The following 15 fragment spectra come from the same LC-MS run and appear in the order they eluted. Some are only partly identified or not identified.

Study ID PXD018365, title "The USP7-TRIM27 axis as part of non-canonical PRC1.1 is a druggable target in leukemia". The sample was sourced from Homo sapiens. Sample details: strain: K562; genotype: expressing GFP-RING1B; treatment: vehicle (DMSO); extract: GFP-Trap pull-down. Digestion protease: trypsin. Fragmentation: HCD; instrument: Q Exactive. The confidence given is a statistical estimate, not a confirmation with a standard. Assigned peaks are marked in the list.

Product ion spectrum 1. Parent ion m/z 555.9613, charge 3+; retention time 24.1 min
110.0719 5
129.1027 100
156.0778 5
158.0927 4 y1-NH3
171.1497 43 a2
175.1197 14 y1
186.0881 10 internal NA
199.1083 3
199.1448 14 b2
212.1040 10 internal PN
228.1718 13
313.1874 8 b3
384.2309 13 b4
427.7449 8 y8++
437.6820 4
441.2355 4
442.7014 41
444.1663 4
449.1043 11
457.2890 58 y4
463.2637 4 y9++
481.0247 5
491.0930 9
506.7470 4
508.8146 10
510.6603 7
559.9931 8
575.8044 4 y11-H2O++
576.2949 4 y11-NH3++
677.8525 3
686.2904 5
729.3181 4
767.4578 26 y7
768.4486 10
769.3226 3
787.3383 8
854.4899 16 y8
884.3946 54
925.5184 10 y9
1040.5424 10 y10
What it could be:
1) VVNANQN[+0.9840]ASPNVPGKR (probable, 85%)
2) VVNAN[+0.9840]QNASPNVPGKR (unlikely, 5%)
3) VVN[+0.9840]ANQNASPNVPGKR (unlikely, 5%)
The peaks do not settle the modification site.
Mass error: +1.6 ppm
Intensity explained: 44%
Species: Homo sapiens
Observed mass: 1664.862 Da

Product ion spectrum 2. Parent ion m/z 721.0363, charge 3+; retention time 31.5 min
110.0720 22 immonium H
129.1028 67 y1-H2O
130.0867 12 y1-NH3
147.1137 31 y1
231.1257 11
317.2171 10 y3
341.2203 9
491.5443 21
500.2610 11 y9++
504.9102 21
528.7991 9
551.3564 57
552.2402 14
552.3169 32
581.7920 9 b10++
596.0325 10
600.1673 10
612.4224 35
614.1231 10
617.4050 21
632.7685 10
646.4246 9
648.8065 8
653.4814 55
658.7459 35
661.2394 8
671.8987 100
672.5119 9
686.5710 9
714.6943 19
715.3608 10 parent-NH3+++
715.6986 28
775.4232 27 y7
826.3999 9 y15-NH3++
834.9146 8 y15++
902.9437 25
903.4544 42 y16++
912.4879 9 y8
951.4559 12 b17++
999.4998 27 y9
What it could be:
1) INKHN[+0.9840]NQQALSHSIEEGLK (unlikely, 35%)
2) INKHNN[+0.9840]QQALSHSIEEGLK (unlikely, 30%)
3) INKHNNQQ[+0.9840]ALSHSIEEGLK (unlikely, 10%)
4) IN[+0.9840]KHNNQQALSHSIEEGLK (unlikely, 10%)
The peaks do not settle the modification site.
Observed mass: 2160.087 Da

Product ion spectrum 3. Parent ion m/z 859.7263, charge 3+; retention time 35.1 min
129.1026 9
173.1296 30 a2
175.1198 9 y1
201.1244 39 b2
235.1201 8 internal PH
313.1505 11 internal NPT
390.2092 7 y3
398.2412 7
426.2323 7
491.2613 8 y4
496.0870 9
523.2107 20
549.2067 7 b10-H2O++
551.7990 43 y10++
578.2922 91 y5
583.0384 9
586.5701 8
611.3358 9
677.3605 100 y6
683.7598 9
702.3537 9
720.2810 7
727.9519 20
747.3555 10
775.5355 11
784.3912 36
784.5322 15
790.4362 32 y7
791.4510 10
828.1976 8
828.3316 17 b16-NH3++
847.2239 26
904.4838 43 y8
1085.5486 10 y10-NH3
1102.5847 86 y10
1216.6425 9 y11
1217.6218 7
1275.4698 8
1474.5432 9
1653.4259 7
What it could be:
1) SLEPHSDSM[+15.9949]DSASNPTNLVSTSQR at M+1 (probable, 85%)
Intensity explained: 67%
Species: Homo sapiens
Observed mass: 2576.157 Da (M+1 peak)

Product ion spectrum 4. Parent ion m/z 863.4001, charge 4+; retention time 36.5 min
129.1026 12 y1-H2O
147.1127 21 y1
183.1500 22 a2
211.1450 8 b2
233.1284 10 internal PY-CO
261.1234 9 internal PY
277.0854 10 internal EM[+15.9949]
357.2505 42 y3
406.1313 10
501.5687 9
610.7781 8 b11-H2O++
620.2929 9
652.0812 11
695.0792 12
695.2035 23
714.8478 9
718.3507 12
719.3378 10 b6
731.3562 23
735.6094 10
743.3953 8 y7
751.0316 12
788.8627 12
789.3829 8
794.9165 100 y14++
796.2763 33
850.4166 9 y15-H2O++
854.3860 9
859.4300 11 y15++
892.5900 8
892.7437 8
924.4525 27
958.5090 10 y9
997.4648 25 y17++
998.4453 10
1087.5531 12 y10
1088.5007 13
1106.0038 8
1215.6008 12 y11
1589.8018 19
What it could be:
1) LPQQDHTTTTDSEM[+15.9949]EEPYLQESKEEGAPLK at M+3 (likely, 80%)
Observed mass: 3449.571 Da (M+3 peak)

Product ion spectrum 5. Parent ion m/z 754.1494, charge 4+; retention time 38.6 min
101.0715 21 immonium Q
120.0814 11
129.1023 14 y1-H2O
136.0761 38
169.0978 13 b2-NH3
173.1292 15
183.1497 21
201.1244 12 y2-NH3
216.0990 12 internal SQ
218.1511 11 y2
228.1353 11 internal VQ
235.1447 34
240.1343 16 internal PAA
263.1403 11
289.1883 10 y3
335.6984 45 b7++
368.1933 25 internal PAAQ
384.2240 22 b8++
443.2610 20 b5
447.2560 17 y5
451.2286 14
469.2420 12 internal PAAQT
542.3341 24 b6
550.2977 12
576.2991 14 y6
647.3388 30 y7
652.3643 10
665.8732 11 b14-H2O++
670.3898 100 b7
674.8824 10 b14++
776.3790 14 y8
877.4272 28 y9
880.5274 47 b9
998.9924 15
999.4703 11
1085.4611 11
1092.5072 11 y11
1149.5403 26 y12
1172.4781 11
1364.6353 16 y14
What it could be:
1) KGTGVVQPLPAAQTVTVSQGSQTEAESAAAK at M+2 (confident, 99%)
Intensity explained: 73%
Species: Homo sapiens
Observed mass: 3012.568 Da (M+2 peak)

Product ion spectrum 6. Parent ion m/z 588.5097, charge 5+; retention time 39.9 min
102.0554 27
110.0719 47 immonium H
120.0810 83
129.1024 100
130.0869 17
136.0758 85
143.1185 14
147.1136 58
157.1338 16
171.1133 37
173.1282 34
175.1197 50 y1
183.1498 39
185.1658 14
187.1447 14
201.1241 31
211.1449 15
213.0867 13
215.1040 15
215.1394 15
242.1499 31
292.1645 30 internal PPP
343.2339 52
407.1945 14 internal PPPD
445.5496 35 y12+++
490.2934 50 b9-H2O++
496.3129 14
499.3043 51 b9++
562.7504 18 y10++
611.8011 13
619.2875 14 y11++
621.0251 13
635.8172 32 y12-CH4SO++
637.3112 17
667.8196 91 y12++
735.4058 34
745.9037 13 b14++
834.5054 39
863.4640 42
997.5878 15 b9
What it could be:
1) HVIRPPPISPPPDSLPLDDGAAHVM[+15.9949]HR at M+1 (possible, 60%)
Observed mass: 2937.512 Da (M+1 peak)

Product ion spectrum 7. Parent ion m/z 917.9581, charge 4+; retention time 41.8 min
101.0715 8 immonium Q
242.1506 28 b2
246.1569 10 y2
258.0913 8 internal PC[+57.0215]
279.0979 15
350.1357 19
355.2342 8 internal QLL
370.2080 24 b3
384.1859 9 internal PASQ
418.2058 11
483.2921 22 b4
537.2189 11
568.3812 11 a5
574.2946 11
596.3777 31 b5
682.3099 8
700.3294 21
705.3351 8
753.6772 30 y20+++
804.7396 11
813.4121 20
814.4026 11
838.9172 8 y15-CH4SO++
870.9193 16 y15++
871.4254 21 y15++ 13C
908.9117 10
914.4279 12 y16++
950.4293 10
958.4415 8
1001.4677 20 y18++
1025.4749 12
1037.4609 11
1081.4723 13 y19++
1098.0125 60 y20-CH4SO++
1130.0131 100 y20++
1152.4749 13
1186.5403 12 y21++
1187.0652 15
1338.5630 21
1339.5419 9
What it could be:
1) LQQLLPASQSTQLPC[+57.0215]SSSPQETTQSRPM[+15.9949]PPEAR at M+2 (probable, 85%)
Intensity explained: 64%
Species: Homo sapiens
Observed mass: 3667.803 Da (M+2 peak)

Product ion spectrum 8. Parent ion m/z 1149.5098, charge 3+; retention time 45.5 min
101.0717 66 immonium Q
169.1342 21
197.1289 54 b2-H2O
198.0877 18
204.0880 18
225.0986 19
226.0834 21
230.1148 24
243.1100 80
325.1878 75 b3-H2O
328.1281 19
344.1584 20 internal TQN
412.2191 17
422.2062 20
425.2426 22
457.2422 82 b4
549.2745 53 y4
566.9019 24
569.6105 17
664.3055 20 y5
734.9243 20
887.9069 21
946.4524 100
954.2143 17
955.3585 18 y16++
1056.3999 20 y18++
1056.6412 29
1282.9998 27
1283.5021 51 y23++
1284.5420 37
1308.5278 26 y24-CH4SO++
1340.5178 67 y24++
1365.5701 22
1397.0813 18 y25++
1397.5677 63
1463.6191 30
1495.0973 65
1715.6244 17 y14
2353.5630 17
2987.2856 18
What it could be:
1) ITQNPVINGNVALSDGHN[+0.9840]TAEEDM[+15.9949]EDDTSWR at M+1 (probable, 90%)
Intensity explained: 43%
Species: Homo sapiens
Observed mass: 3445.508 Da (M+1 peak)

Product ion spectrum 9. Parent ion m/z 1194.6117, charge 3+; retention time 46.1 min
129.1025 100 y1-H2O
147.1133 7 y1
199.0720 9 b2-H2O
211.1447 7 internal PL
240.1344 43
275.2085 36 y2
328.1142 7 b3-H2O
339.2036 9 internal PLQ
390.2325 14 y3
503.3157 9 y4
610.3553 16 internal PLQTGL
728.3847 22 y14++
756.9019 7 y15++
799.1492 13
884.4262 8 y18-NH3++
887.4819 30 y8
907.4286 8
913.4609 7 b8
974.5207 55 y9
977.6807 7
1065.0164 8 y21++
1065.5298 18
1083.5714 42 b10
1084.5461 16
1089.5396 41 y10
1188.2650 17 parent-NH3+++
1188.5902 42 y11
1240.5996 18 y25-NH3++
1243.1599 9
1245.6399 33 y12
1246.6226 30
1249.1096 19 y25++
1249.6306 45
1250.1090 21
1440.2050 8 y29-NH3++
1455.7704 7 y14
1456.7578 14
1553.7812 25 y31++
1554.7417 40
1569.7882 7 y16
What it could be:
1) ESEKPLQTGLPTGLTENQSGGPLGVDSPSAELDKK at M+2 (probable, 90%)
Intensity explained: 70%
Species: Homo sapiens
Observed mass: 3580.813 Da (M+2 peak)

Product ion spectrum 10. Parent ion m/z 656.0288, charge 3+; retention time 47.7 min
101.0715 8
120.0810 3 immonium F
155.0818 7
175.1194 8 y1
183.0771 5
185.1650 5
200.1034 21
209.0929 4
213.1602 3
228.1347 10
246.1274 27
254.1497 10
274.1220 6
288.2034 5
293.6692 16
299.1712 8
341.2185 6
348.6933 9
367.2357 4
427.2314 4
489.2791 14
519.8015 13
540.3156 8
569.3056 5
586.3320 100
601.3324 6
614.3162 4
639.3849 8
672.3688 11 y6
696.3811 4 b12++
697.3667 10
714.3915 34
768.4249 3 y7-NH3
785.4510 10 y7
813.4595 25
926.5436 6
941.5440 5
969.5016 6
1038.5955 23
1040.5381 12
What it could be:
1) NRHFGLKDVNIPTLEGR (possible, 45%)
2) QVQ[+0.9840]LVQSGGGVVQPGRSLR (unlikely, 10%)
3) QVQLVQ[+0.9840]SGGGVVQPGRSLR (unlikely, 5%)
Observed mass: 1965.065 Da

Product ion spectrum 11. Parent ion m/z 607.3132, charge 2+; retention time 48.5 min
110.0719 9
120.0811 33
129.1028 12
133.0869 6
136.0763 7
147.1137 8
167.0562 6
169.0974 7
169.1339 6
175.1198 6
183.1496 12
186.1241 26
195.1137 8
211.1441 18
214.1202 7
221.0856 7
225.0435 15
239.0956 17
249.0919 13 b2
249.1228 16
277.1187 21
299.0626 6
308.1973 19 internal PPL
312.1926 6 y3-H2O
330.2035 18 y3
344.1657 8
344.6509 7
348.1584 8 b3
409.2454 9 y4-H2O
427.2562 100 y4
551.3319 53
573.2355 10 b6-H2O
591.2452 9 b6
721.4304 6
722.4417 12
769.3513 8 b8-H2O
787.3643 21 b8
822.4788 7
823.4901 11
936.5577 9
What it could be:
1) M[+15.9949]TVN[+0.9840]GAPVPPLT (likely, 80%)
Observed mass: 1212.612 Da

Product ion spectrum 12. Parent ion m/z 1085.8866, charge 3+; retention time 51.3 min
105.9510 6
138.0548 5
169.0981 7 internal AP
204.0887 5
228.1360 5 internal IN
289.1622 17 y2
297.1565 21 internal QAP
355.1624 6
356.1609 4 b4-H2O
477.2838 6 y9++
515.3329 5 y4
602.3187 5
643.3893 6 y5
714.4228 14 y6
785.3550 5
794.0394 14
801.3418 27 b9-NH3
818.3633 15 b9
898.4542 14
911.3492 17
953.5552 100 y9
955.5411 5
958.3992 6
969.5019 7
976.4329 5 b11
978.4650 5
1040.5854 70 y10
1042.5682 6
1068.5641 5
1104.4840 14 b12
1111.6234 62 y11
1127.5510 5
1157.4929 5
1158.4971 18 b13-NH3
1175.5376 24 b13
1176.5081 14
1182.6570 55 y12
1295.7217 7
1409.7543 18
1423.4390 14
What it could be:
1) QGSTSGSNVSAQAPAQSSSINLAASPAAAQLLNR at M+1 (probable, 85%)
Intensity explained: 73%
Species: Homo sapiens
Observed mass: 3254.638 Da (M+1 peak)

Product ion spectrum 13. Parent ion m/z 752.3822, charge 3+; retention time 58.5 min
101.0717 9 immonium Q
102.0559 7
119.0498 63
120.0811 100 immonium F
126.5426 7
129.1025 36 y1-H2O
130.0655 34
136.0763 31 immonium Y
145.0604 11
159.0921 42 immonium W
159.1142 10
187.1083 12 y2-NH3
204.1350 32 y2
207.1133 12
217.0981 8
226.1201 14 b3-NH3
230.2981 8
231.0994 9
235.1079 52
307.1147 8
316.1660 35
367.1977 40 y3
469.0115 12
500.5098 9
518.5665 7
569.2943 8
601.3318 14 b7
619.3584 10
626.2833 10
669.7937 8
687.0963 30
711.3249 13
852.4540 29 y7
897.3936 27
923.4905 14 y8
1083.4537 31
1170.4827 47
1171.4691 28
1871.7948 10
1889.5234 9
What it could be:
1) KGGVTSAPQN[+0.9840]GFWAVSLWYGK at M+1 (likely, 80%)
Observed mass: 2254.125 Da (M+1 peak)

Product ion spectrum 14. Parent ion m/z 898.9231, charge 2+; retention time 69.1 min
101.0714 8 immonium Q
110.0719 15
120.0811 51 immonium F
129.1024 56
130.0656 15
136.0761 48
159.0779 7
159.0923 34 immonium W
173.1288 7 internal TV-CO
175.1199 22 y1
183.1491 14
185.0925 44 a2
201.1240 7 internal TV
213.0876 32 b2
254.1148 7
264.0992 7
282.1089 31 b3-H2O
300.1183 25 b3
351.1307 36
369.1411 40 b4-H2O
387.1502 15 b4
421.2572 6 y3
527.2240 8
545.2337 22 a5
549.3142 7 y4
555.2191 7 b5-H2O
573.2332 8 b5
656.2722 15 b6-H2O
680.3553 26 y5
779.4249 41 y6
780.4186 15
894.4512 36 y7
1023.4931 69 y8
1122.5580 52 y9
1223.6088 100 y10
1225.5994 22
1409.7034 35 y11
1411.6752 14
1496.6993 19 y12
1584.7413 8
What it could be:
1) DPSSWTVEDVMQFVR at M+1 (confident, 99%)
Intensity explained: 74%
Species: Homo sapiens
Observed mass: 1795.832 Da (M+1 peak)

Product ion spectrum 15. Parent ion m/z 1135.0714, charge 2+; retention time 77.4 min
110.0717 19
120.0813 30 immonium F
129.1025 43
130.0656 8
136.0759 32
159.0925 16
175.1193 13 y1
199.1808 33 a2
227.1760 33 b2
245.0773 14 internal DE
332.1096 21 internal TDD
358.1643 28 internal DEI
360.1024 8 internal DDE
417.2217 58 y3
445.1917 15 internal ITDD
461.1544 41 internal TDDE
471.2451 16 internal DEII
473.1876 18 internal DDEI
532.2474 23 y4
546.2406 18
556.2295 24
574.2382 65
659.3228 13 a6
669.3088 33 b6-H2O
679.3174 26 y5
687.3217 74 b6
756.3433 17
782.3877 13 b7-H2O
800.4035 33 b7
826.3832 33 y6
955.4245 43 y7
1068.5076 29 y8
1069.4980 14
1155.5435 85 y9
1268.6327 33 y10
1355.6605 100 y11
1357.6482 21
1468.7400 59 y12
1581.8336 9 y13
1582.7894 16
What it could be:
1) IITDDEIISLSIEFFDQNR at M+1 (confident, 99%)
Intensity explained: 76%
Species: Homo sapiens
Observed mass: 2268.128 Da (M+1 peak)